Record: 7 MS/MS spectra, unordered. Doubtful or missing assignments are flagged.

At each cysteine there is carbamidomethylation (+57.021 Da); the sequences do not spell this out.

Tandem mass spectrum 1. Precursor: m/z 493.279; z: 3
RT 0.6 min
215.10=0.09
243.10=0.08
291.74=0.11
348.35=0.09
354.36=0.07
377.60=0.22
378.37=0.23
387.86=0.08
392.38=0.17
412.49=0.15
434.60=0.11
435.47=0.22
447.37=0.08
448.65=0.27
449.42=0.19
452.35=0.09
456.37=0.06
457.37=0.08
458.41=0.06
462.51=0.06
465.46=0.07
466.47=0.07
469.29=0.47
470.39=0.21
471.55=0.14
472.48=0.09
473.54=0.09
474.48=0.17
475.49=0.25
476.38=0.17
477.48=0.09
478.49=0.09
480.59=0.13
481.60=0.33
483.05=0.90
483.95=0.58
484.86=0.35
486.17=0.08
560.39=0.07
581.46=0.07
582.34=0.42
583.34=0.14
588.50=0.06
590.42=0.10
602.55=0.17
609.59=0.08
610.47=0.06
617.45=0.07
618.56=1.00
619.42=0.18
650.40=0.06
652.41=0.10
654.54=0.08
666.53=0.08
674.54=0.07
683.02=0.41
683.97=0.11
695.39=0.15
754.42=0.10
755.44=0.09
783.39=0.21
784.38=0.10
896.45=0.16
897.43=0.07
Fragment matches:
y4: 469.29
y5: 582.34
y5^2: 291.74
y6: 695.39
y6^2: 348.35
y11^2: 618.56
y12^2: 683.02
b2: 243.10
b4: 456.37
b6: 652.41
b7: 783.39
b7^2: 392.38
b8: 896.45
b8^2: 448.65
b11^2: 602.55
b12^2: 666.53
a2: 215.10
y5 iso1: 583.34
b7 iso1: 784.38
b8 iso1: 897.43
Suggested sequence: LEGRPVMIIGHQK 99%
Bond coverage: 9 of 12; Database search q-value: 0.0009; Precursor neutral mass: 1476.815 Da; Order not shown by the fragments: G3-R4, P5-V6, G10-H11

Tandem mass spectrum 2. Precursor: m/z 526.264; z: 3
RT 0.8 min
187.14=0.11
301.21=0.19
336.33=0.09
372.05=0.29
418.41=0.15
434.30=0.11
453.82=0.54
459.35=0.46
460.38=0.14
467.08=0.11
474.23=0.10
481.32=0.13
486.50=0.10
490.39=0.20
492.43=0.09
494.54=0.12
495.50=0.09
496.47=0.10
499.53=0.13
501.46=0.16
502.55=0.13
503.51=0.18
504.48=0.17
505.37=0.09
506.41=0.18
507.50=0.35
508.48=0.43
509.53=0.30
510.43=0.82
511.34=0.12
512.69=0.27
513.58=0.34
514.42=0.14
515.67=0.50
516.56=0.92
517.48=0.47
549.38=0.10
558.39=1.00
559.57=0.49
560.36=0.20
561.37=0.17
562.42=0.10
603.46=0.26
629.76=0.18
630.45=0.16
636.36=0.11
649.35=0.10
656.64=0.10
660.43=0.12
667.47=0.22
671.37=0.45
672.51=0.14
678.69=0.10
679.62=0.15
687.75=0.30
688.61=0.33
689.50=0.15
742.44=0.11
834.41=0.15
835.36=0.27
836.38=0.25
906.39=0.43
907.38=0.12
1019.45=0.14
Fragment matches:
y3: 301.21
y5: 459.35
y6: 558.39
y7: 671.37
y7^2: 336.33
y8: 742.44
b4: 481.32
b6: 649.35
b8: 835.36
b8^2: 418.41
b9: 906.39
b9^2: 453.82
b10: 1019.45
b10^2: 510.43
b12^2: 603.46
b14^2: 667.47
b10-18^2: 501.46
y8^2 or y4: 372.05
y5 iso1: 460.38
y6 iso1: 559.57
y7 iso1: 672.51
b9 iso1: 907.38
Suggested sequence: YTDTPAGEALVSAGPK 99%
Bond coverage: 9 of 15; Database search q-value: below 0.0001; Precursor neutral mass: 1575.770 Da; Order not shown by the fragments: Y1-T4, P5-A6, G7-E8, P15-K16

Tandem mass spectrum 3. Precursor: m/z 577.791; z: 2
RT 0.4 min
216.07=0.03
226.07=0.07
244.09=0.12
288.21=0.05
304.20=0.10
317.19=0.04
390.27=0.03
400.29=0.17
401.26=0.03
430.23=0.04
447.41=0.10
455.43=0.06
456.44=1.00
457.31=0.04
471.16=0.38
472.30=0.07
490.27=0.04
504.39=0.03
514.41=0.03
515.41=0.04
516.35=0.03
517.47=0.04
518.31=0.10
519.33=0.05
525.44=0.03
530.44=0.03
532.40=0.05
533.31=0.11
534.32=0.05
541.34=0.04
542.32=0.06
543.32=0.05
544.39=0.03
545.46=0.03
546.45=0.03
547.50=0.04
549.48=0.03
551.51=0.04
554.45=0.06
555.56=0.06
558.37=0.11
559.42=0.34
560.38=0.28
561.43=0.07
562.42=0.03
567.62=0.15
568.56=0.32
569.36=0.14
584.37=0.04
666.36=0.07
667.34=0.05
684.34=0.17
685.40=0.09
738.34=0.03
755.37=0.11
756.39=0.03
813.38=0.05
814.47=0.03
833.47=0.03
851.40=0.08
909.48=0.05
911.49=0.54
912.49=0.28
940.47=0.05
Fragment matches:
y3: 400.29
y4: 471.16
y5: 584.37
y6: 685.40
y8: 911.49
y8^2: 456.44
b2: 244.09
b6: 684.34
b7: 755.37
y8-18^2: 447.41
b2-18: 226.07
b6-18: 666.36
b7-17: 738.34
a2: 216.07
p-18^2: 568.56
y3 iso1: 401.26
y4 iso1: 472.30
b7 iso1: 756.39
y8 iso1: 912.49
Suggested sequence: NEPETIAPQR 99%
Bond coverage: 5 of 9; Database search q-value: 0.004; Precursor neutral mass: 1153.567 Da; Order not shown by the fragments: N1-E2, P3-E4, P8-R10

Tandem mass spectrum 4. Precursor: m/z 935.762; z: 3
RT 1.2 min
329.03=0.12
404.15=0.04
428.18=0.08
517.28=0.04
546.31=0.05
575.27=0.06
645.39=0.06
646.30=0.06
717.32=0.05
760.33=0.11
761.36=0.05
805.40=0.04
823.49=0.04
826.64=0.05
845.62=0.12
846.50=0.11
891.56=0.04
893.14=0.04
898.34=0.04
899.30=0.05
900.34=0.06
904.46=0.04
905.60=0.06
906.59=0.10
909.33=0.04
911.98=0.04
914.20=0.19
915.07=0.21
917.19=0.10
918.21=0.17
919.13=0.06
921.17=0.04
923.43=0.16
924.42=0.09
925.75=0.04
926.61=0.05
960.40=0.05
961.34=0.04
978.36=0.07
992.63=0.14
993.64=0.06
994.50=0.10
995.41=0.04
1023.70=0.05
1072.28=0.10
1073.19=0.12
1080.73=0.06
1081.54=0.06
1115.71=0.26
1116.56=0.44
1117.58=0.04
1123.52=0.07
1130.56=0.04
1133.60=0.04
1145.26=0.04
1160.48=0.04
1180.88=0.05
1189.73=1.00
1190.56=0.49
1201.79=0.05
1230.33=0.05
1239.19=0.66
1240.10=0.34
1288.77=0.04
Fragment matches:
y4: 546.31
y5: 645.39
y6: 760.33
y7: 923.43
y8: 994.50
y9: 1123.52
y15^2: 914.20
y17^2: 992.63
y20^2: 1189.73
y21^2: 1239.19
y22^2: 1288.77
b3: 329.03
b4: 428.18
b5: 575.27
b9: 978.36
b16^2: 906.59
b20^2: 1130.56
b9-18: 960.40
y18^2 or b19-18^2: 1072.28
y6 iso1: 761.36
y7 iso1: 924.42
y8 iso1: 995.41
Suggested sequence: DNVVFSCGVHPLNQDEAYDVEELR 99%
Bond coverage: 12 of 23; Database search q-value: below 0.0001; Precursor neutral mass: 2804.264 Da; Order not shown by the fragments: D1-N2, S6-C7, G8-V9, H10-D15, E21-R24

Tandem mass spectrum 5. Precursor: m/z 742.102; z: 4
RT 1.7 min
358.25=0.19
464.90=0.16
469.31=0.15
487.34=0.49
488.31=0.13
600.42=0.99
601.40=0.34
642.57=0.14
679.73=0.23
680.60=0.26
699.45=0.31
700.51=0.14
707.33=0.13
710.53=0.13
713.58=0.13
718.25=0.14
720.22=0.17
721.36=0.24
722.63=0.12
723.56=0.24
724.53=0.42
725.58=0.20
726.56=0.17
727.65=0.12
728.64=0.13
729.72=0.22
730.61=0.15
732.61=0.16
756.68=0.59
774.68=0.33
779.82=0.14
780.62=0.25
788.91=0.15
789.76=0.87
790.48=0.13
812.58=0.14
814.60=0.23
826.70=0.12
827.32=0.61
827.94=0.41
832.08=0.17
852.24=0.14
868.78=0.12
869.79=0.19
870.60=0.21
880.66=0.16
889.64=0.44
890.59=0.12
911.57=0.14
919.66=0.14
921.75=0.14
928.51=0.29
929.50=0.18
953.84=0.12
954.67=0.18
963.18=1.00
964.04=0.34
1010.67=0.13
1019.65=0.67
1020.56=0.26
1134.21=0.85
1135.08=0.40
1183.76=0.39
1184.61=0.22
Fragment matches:
y3: 358.25
y4: 487.34
y5: 600.42
y6: 699.45
y7: 814.60
y8: 928.51
y8^2: 464.90
b14^2: 774.68
b15^2: 832.08
b16^2: 889.64
b17^2: 963.18
b18^2: 1019.65
b20^2: 1134.21
b21^2: 1183.76
y4-18: 469.31
y8-17: 911.57
b18-18^2: 1010.67
y4 iso1: 488.31
y5 iso1: 601.40
y6 iso1: 700.51
y8 iso1: 929.50
Suggested sequence: FPEGTSEEQVDKTVDDFINDVIEPNK 90%
Bond coverage: 10 of 25; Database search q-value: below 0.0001; Precursor neutral mass: 2964.379 Da; Order not shown by the fragments: F1-V14, P24-K26

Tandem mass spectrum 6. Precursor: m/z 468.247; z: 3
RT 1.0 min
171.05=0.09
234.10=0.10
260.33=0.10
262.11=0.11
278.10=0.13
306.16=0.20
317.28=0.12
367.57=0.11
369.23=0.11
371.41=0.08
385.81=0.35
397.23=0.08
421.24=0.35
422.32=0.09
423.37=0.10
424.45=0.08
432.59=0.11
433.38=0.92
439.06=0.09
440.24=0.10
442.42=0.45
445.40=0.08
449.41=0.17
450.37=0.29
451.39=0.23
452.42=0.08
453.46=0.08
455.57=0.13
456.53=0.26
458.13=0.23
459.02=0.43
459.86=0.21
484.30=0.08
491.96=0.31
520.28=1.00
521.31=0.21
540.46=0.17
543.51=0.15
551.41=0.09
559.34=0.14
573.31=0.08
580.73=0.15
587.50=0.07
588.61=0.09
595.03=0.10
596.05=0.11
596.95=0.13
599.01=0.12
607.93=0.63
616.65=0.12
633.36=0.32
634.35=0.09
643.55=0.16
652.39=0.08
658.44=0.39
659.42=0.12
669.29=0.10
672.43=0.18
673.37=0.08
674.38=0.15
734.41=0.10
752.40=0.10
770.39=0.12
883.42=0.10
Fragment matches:
y2: 306.16
y3: 421.24
y4: 520.28
y5: 633.36
y6: 734.41
y6^2: 367.57
b2: 171.05
b4: 371.41
b5: 484.30
b7: 669.29
b8: 770.39
b8^2: 385.81
b9: 883.42
b9^2: 442.42
b10^2: 491.96
b9-18^2: 433.38
y3 iso1: 422.32
y4 iso1: 521.31
y5 iso1: 634.35
Suggested sequence: VAEALNATLVDMR 99%
Bond coverage: 8 of 12; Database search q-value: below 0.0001; Precursor neutral mass: 1401.719 Da; Order not shown by the fragments: V1-A2, E3-A4, N6-A7, M12-R13

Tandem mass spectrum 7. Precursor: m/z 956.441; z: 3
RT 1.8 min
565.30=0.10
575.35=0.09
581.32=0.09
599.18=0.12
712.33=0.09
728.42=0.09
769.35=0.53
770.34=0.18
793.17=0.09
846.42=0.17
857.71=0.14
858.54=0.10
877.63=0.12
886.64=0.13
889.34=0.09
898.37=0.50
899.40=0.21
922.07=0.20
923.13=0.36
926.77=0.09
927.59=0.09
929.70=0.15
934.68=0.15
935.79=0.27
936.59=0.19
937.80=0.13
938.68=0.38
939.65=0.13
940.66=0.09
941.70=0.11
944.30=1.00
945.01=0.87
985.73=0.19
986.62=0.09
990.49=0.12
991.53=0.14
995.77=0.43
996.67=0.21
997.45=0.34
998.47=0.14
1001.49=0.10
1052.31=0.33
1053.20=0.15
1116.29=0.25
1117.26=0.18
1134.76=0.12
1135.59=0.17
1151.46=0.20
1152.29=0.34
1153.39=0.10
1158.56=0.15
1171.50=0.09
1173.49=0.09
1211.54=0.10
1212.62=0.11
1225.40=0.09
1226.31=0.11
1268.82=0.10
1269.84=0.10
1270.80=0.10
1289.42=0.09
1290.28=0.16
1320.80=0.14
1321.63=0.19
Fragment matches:
y4: 565.30
y5: 712.33
y6: 769.35
y7: 898.37
y8: 997.45
y10: 1211.54
b7: 728.42
b10: 1001.49
b12: 1171.50
b17^2: 886.64
b19^2: 985.73
b22^2: 1152.29
b6-18: 581.32
y6 iso1: 770.34
y7 iso1: 899.40
y8 iso1: 998.47
Suggested sequence: EGVITVEEGSGLENELDVVEGM[Oxidation]QFDR 50%; EGVITVEDGTGLQDELDVVEGM[Oxidation]QFDR 40%
The fragments do not clearly separate these candidates.
Precursor neutral mass: 2866.301 Da

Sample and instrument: The digesting enzyme was trypsin. Recorded on LTQ Orbitrap Velos. MS2 resolution: low (0.5 m/z tolerance).